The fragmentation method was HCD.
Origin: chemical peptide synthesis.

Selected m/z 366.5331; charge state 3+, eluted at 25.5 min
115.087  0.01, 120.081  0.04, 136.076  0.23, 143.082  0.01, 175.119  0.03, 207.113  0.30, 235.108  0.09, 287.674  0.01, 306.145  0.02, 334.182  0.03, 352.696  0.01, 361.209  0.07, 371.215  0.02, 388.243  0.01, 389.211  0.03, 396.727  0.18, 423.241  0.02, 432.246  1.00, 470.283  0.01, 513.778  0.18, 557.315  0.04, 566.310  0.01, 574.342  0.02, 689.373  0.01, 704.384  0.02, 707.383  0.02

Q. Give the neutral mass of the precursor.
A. 1096.577 Da, found by subtracting 1.00728 from the m/z and multiplying the difference by 3.

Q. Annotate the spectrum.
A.
| m/z | ion |
|---|---|
| 115.087 | int AA-CO |
| 120.081 | imm F |
| 136.076 | imm Y |
| 143.082 | int AA |
| 175.119 | y1+ |
| 207.113 | a2+ |
| 235.108 | b2+ |
| 287.674 | y5++ |
| 306.145 | b3+ |
| 352.696 | y6-NH3++ |
| 361.209 | y6++ |
| 371.215 | y3-NH3+ |
| 388.243 | y3+ |
| 396.727 | y7++ |
| 423.241 | y8-H2O++ |
| 432.246 | y8++ |
| 470.283 | y4-NH3+ |
| 513.778 | y9++ |
| 557.315 | y5-NH3+ |
| 574.342 | y5+ |
| 704.384 | y6-NH3+ |

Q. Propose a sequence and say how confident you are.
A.
1) AYAAFSVGRR [secure, 99%]

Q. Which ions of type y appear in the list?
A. y1, y3, y5, y6, y7, y8 and y9.

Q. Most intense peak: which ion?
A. mz=432.246; ion=y8++; description=the last 8 residues (AAFSVGRR), charge 2+